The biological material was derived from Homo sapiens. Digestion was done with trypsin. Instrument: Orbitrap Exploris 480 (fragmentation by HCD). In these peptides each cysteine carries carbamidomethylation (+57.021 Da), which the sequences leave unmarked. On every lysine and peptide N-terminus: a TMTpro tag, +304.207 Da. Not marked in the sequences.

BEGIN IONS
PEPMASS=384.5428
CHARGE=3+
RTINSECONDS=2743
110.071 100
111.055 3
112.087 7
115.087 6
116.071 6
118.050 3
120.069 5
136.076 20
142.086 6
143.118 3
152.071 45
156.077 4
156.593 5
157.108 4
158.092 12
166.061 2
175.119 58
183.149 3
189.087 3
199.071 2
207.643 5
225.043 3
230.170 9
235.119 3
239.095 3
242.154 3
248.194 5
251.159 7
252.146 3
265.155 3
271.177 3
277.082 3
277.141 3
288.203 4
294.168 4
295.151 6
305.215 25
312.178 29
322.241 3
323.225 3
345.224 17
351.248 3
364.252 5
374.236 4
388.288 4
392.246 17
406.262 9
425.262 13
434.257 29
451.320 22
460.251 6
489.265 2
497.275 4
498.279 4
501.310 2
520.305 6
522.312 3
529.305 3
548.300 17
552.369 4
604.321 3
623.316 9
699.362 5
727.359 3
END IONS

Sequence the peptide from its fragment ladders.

The 3+ precursor ion, m/z 384.5428, has neutral mass 1150.607 Da.

Starting from water plus a proton (19.018), the y series reads from the C-terminus:
y1 175.119: +156.101 = R
y2 288.203: +113.084 = L/I
y3 345.224: +57.021 = G
y4 460.251: +115.027 = D
y5 623.316: +163.065 = Y
From the last y ion to the intact peptide (MH+): 528.30 = possibly H + S, after taking off the terminal +304.21

b ions, from the N-terminus, starting at a proton (1.007):
b1 392.246: +391.239 = S with the terminal +304.21
b2 529.305: +137.059 = H

SHYDGIR, calculated mass 1150.606 Da, is the peptide that was matched. Telling L from I takes more than these masses.

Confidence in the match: high
Peak identities: 175.119 is y1 +R | 288.203 is y2 +I | 345.224 is y3 +G | 460.251 is y4 +D | 623.316 is y5 +Y | 392.246 is b1 +S | 529.305 is b2 +H | 265.155 is b2++ | 157.108 is y1-H2O | 158.092 is y1-NH3 | 271.177 is y2-NH3 | 364.252 is a1 | 501.310 is a2 | 110.071 is immonium H | 112.087 is immonium R-NH3 | 136.076 is immonium Y | 305.215 is intact tag